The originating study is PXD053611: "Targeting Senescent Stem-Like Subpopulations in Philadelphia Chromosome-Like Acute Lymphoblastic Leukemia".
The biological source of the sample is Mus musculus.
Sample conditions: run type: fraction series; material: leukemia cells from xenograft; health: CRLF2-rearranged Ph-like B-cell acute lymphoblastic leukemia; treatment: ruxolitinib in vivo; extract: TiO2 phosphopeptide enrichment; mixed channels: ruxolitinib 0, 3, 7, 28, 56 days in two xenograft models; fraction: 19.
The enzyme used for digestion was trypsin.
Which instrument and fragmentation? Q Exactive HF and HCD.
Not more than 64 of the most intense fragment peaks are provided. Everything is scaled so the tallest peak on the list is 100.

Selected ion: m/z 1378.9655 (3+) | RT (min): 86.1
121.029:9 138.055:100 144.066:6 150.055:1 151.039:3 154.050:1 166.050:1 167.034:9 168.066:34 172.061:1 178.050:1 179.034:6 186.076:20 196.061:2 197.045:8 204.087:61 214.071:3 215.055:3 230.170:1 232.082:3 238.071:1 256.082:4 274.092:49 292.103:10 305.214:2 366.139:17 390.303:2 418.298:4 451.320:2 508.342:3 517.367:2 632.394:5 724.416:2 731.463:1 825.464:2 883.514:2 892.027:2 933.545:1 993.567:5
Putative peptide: [+304.2071]-IVDVNLTSEGK[+304.2071] with an N-glycan of about 2352 Da, composition not settled (90%)
Measured neutral mass: 4133.875 Da
Peak labels: 138.055: HexNAc fragment; 204.087: HexNAc; 274.092: NeuAc-H2O; 168.066: HexNAc-2H2O; 186.076: HexNAc-H2O; 366.139: HexHexNAc; 292.103: NeuAc; 144.066: HexNAc fragment; 632.394: b3+; 993.567: Y1++; 418.298: b1+; 508.342: y2+; 892.027: Y0++; 825.464: y5+; 390.303: a1+; 724.416: y4+; 305.214: whole tag; 517.367: b2+; 451.320: y1+; 731.463: b4+